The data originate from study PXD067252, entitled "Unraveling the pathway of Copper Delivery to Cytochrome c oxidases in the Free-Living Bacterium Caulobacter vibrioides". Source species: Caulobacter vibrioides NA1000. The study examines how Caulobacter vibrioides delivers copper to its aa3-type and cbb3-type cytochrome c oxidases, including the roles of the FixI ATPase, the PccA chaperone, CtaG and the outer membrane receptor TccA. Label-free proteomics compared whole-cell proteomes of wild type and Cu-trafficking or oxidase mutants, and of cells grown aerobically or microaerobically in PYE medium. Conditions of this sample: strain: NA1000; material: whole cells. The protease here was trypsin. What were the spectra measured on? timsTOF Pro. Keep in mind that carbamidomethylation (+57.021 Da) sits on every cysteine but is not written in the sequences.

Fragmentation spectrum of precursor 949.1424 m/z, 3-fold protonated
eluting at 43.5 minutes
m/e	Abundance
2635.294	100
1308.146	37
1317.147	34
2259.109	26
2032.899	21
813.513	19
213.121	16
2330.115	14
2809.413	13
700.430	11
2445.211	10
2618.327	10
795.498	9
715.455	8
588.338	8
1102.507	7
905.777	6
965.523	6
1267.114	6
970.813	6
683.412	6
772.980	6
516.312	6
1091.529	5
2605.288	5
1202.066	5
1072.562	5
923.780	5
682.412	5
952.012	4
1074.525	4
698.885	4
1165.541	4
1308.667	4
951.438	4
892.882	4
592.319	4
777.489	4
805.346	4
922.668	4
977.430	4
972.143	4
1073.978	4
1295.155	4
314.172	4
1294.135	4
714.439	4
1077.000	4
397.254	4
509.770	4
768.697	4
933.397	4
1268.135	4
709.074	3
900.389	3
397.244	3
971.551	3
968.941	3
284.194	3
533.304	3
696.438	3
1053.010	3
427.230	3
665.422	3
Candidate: LVTTTALLPPLHFHGDDAPFDGESTPP
Conf.: strong, 90%
Modified residues: none | Elemental formula: C130H193N31O41 | Calculated monoisotopic mass: 2844.3970 Da | Mass error: +2.9 ppm | Share of listed intensity explained: 41% | Bonds covered: 8 of 26 | Organism: Caulobacter vibrioides | Neutral mass: 2844.405 Da
Peak identities:
* 213.121 = y2
* 314.172 = y3
* 2032.899 = y19
* 2330.115 = y22
* 1165.541 = y22++
* 516.312 = b5
* 700.430 = b7
* 813.513 = b8
* 1072.562 = b20++
* 2259.109 = b21
* 2445.211 = b23
* 1317.147 = b25++
* 397.244 = b4-H2O
* 682.412 = b7-H2O
* 795.498 = b8-H2O
* 1308.146 = b25-H2O++